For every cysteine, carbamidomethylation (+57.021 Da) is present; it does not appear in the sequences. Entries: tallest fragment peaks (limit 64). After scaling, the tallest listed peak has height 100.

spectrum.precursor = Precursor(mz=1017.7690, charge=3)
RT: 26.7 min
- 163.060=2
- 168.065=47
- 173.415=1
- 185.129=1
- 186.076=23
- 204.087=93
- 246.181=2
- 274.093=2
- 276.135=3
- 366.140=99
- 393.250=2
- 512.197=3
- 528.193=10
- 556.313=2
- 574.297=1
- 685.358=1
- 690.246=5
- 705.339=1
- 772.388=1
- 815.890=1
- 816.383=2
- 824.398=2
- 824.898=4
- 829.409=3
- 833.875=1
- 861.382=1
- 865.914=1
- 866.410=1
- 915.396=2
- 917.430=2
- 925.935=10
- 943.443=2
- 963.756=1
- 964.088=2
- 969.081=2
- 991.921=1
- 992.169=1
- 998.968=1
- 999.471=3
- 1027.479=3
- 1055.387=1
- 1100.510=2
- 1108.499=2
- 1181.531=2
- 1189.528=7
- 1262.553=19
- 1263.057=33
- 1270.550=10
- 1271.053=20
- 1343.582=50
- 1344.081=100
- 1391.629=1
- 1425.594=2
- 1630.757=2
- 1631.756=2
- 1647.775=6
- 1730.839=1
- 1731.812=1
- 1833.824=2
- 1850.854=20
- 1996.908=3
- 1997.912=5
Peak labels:
366.140 ox HexHexNAc
204.087 ox HexNAc
168.065 ox HexNAc-2H2O
186.076 ox HexNAc-H2O
1850.854 Y1
1271.053 Y5++ M+1
528.193 ox Hex2HexNAc
1270.550 Y5++
925.935 Y1++
1189.528 Y4++
1647.775 Y0
1997.912 Y1+Fuc M+1
1027.479 Y2++
1996.908 Y1+Fuc
829.409 y7
276.135 internal FQ
999.471 Y1+Fuc++ M+1
512.197 ox HexHexNAcFuc
824.398 Y0++
556.313 y4
246.181 y2
393.250 y3
1108.499 Y3++
943.443 y8
1100.510 Y2+Fuc++
998.968 Y1+Fuc++
705.339 b6
685.358 y5
772.388 y6
185.129 b2
574.297 b5
Candidate: LAFQNMN[+1403.5073]GSEYFVK
Confidence in the match: highly likely
Mods: an N-glycan of composition HexNAc3Hex4Fuc1 on N7 | Calculated mass: 3050.2836 Da | Share of listed intensity explained: 61% | Protein: Mesothelin (MSLN, Q13421) | Residues: 490-503 | Taxon: Homo sapiens | Neutral mass: 3050.285 Da | Order taken from the database: L1-A2, F3-N5, V13-K14

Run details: Species: Homo sapiens. Shed MSLN isolated from ascites on an SS1P immunotoxin anti-MSLN affinity column (NHS-Sepharose), eluted at pH 3.0, fractionated, trypsin digested; LC-MS/MS on Orbitrap Fusion. The peptides result from digestion with trypsin. Instrument of acquisition: Orbitrap Fusion.